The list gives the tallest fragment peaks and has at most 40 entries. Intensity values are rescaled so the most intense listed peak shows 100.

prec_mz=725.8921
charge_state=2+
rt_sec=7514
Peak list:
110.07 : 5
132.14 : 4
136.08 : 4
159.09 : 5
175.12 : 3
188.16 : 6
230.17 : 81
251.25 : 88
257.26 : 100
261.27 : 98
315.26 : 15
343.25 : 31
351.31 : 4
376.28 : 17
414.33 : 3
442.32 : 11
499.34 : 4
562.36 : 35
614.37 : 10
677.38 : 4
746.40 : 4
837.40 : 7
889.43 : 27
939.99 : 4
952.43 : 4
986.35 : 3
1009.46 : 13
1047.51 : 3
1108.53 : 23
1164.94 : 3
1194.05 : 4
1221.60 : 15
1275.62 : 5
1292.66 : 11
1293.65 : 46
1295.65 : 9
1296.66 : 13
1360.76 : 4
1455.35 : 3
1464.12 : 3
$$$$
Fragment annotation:
y1 376.28
y2 562.36
y3 677.38
y5 952.43
y6 1009.46
y7 1108.53
b1 343.25
b2 442.32
b3 499.34
b4 614.37
b6 889.43
a1 315.26
a2 414.33
W immonium 159.09
intact tag 230.17
Best match: [+229.1629]-LVGDC[+57.0215]DWK[+229.1629]
Match confidence: 0.99
Close rivals: none close
Precursor mass error: +0.3 ppm
Share of listed intensity explained: 39%
Backbone bonds with an ion: 7 of 7
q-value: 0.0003
Residues whose order the peaks leave open: none

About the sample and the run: The sample originates from Mytilus galloprovincialis. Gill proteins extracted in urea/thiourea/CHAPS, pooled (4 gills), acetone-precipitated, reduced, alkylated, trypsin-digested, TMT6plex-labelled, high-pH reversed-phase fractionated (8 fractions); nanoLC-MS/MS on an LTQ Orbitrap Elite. Conditions of this sample: run type: fraction series; material: gills; mixed conditions: control, solvent control (acetone) and TDCPP 10 µg/L at 7 and 28 days; extract: high pH reversed-phase peptide fraction; fraction: fraction 5. Enzymatic digestion was performed using trypsin. Measured on LTQ Orbitrap Elite.